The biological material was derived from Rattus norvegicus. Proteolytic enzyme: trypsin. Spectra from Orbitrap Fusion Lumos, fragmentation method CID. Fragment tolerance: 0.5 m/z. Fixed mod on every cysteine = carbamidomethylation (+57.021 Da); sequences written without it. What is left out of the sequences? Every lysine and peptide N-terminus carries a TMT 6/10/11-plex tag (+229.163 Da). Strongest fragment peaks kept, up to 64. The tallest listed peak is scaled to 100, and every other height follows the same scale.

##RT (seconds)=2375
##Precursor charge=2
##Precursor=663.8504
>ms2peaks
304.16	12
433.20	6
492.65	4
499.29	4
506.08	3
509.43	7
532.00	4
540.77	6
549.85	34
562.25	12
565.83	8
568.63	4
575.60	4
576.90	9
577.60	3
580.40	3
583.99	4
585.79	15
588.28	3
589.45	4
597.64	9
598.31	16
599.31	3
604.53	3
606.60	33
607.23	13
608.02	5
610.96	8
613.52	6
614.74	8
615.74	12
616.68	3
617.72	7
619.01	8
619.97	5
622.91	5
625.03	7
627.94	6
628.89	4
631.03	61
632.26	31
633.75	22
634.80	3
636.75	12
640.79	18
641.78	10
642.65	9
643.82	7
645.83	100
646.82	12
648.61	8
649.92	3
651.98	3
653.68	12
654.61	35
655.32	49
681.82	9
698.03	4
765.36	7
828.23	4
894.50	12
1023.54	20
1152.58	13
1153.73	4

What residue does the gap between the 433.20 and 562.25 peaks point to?
It works out to 129.05, which fits glutamate (E) (residue mass 129.04).

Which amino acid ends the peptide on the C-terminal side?
Arginine (R).

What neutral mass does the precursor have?
Mass (neutral) 1325.686 Da, computed as (m/z − 1.00728) × 2.

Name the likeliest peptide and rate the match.
LRHEEEER
Probability: 98%
Lower-ranked matches: none close

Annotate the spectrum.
{"parent-H2O^2+": 655.32, "b6": 1023.54, "b7": 1152.58, "y2": 304.16, "y4": 562.25, "b5": 894.50, "b7^2+": 576.90, "b4": 765.36, "y3": 433.20, "b2": 499.29, "b7 M+1": 1153.73}

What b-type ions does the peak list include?
b2, b4, b5, b6 and b7.

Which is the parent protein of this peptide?
GRB10 interacting GYF protein 2 (Gigyf2, A0A096MKC0), residues 876 to 883 (other genes whose proteins hold it: 1).

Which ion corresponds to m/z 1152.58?
The m/z 1152.58 peak is b7, meaning the first 7 residues (LRHEEEE), charge 1+.